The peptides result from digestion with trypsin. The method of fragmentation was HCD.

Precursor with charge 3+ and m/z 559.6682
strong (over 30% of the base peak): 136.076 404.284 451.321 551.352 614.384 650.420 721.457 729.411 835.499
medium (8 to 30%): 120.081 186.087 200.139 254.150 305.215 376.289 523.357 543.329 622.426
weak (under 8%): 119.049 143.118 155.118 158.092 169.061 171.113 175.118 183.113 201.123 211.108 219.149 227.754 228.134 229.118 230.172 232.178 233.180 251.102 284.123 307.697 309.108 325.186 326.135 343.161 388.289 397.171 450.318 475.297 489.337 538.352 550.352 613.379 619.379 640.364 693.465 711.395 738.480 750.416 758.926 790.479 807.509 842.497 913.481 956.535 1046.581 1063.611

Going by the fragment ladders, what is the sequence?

The 3+ precursor at m/z 559.6682 corresponds to a neutral mass of 1675.983 Da.

Reading the y ions from the C-terminus, with water plus a proton (19.018) as the start:
y1 451.321: +432.303 = K(+304.21)
y2 614.384: +163.063 = Y
y3 729.411: +115.027 = D
y4 842.497: +113.086 = L/I
y5 956.535: +114.038 = N
Spacing between the final y ion and MH+: 720.46 = an open gap

Starting from a proton (1.007), the b series reads from the N-terminus:
b1 404.284: +403.277 = V with the terminal +304.21
b2 551.352: +147.068 = F
b3 650.420: +99.068 = V
b4 721.457: +71.037 = A
b5 835.499: +114.042 = N
b7 1063.611: +228.112 = a gap that fits D + L/I, or E + V, or M + P (order open)
What is left from the last b ion to MH+ less water: 595.37 = a gap that fits K(+304.21) + Y (order open)

The peptide comes out as (+304.21)-VFVANLDYK(+304.21), calculated mass 1675.979 Da. The mass differences alone cannot distinguish L from I.

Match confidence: confident, 99%
Fragment assignments:
- imm(F), 120.081
- imm(Y), 136.076
- int(VA-CO), 143.118
- int(AN-CO), 158.092
- int(VA), 171.113
- int(AN), 186.087
- int(NL-CO), 200.139
- int(LD-CO), 201.123
- int(NL), 228.134
- int(LD), 229.118
- cleaved tag, 305.215
- y_2++, 307.697
- int(NLD), 343.161
- a_1, 376.289
- b_1, 404.284
- y_1, 451.321
- a_2, 523.357
- b_2, 551.352
- y_2, 614.384
- a_3, 622.426
- b_3, 650.420
- a_4, 693.465
- y_3-H2O, 711.395
- b_4, 721.457
- y_3, 729.411
- a_5, 807.509
- b_5, 835.499
- y_4, 842.497
- y_5, 956.535
- b_7-NH3, 1046.581
- b_7, 1063.611